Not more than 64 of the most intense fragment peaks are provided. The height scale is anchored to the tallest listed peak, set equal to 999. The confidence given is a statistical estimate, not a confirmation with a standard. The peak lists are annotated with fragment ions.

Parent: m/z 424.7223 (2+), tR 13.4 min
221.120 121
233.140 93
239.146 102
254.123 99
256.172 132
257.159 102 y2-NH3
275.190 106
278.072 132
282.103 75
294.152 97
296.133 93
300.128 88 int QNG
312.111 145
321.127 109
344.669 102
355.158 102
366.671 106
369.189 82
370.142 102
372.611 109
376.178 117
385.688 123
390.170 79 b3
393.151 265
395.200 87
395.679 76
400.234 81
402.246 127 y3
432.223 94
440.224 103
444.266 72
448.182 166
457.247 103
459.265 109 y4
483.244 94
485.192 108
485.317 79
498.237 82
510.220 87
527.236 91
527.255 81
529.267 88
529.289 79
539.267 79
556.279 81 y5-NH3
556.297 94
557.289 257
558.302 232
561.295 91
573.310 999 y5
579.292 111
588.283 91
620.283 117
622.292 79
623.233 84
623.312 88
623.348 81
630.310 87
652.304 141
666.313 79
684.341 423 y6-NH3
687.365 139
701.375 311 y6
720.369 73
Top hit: FQNGQVR [98%]
Share of listed intensity explained: 28% | Cleavages seen: 4 of 6 | Protein match: DctA-YdbH superfamily protein (CCNA_03665, A0A0H3CCS4) | Organism: Caulobacter vibrioides | Precursor neutral mass: 847.430 Da | Order taken from the database: Q5-R7

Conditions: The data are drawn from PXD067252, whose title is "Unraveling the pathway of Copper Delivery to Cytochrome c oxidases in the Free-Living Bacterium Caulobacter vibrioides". The material is from Caulobacter vibrioides NA1000. The proteins had been digested by trypsin. These spectra were measured on timsTOF Pro.